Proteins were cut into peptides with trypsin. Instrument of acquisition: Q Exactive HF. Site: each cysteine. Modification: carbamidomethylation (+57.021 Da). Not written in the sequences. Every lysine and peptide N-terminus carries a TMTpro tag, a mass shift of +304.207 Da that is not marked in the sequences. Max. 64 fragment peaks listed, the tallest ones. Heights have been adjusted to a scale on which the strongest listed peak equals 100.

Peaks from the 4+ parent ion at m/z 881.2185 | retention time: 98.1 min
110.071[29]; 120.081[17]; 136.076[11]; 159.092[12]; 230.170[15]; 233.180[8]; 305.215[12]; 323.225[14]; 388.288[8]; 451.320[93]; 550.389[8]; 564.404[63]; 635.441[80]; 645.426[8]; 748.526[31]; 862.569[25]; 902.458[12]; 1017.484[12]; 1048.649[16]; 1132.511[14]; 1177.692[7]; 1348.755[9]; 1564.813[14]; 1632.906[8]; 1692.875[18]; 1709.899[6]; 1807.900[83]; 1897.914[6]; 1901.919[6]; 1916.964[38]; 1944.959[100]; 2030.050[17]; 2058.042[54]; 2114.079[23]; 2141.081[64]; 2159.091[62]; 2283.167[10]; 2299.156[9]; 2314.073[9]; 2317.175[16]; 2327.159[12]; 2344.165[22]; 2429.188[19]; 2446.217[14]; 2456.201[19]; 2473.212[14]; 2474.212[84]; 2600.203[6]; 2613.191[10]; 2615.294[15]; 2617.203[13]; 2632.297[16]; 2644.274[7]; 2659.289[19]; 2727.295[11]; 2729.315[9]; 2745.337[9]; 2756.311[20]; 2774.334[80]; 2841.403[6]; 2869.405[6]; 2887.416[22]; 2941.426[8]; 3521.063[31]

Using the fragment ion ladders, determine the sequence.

Precursor (4+) at m/z 881.2185: neutral mass 3520.845 Da.

y-ion series, C-terminus onward, starting at 19.018 (water plus a proton):
y1 451.320: +432.302 = K(+304.21)
y2 564.404: +113.084 = L/I
y3 635.441: +71.037 = A
y4 748.526: +113.085 = L/I
y5 862.569: +114.043 = N
y6 1048.649: +186.080 = W
y7 1177.692: +129.043 = E
Intact peptide (MH+) less the final y ion: 2344.16 = a stretch that the mass alone does not identify

Starting from a proton (1.007), the b series reads from the N-terminus:
b(n) 902.458: +901.451 = a stretch that the mass alone does not identify
b(n) 1017.484: +115.026 = D
b(n) 1132.511: +115.027 = D
b(n) 1564.813: +432.302 = K(+304.21)
b(n) 1692.875: +128.062 = Q
b(n) 1807.900: +115.025 = D
b(n) 1944.959: +137.059 = H
b(n) 2058.042: +113.083 = L/I
b(n) 2159.091: +101.049 = T
b(n) 2474.212: +315.121 = possibly E + W (order not shown)
b(n) 2774.334: +300.122 = possibly H + Y, or N + W (order not shown)
b(n) 2887.416: +113.082 = L/I
Mass difference, last b ion to MH+ minus H2O: 616.43 = a stretch that the mass alone does not identify

From b 2159.091, y 1177.692 and the neutral mass: 186.08 = W

That gives [901.451]DDKQDHLTWEWNLALK; these steps do not settle the rest. Each L may be isoleucine.

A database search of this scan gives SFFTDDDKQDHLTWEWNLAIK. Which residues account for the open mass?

Gap 901.451 -> (+304.21)-SFFTD (901.451)
Peptide mass: 3520.845 Da (calculated).

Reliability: near certain
Explained peaks:
ion	m/z
y1	451.320
y2	564.404
y3	635.441
y4	748.526
y5	862.569
y6	1048.649
y7	1177.692
b5	902.458
b6	1017.484
b7	1132.511
b8	1564.813
b9	1692.875
b10	1807.900
b11	1944.959
b12	2058.042
b13	2159.091
b15	2474.212
b17	2774.334
b18	2887.416
b13-H2O	2141.081
b14-H2O	2327.159
b15-H2O	2456.201
b17-H2O	2756.311
b18-H2O	2869.405
b19-NH3	2941.426
a11	1916.964
a12	2030.050
a15	2446.217
immonium H	110.071
immonium F	120.081
immonium W	159.092
cleaved tag	305.215